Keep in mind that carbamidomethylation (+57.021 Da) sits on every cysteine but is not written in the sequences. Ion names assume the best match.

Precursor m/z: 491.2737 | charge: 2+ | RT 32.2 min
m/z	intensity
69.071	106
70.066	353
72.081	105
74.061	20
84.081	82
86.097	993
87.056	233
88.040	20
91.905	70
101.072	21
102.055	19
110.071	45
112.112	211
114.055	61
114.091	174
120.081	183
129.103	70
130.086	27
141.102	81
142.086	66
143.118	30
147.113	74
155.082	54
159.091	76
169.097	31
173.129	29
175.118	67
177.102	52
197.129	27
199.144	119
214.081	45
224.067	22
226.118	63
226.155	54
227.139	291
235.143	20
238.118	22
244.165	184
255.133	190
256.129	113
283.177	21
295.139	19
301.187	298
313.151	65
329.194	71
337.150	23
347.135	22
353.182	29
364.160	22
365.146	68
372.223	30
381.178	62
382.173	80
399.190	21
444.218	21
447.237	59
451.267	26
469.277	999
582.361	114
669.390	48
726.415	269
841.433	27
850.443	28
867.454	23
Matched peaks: y1 +K (147.113) | y2 +P (244.165) | y3 +G (301.187) | y4 +A (372.223) | y5 +P (469.277) | y5^2+ (235.143) | y6 +I (582.361) | y7 +S (669.390) | y8 +G (726.415) | b1 +[Formyl]-I (142.086) | b2 +N (256.129) | b3 +G (313.151) | y1-H2O (129.103) | y1-NH3 (130.086) | y2-H2O (226.155) | y2-NH3 (227.139) | y3-H2O (283.177) | b2-H2O (238.118) | b3-H2O (295.139) | b4-H2O (382.173) | a1 (114.091) | internal PA-CO (141.102) | internal GP (155.082) | internal PA (169.097) | internal PAG (226.118) | P immonium (70.066) | K-NH3 immonium (84.081) | L/I immonium (86.097) | N immonium (87.056)
Top hit: [Formyl]-INGSIPAGPK (very likely)
Modifications: formylation on the N-terminus
Elemental formula: C43H72N12O14
Error: +3.8 ppm
Matched intensity: 71%
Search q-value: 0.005
Taxon: Homo sapiens

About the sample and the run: In terms of species, the sample is from Homo sapiens. The study asks how SIRT6 and the anaphase-promoting complex (APC/C) regulate each other during mitosis. HEK293T cells stably expressing FLAG-tagged SIRT6 or an empty vector were arrested in mitosis with paclitaxel, and anti-FLAG immunoprecipitates were analysed by affinity purification mass spectrometry to find SIRT6 interaction partners. Protein digestion was performed with trypsin. The mass spectrometer used was Q Exactive HF, with HCD as the fragmentation method.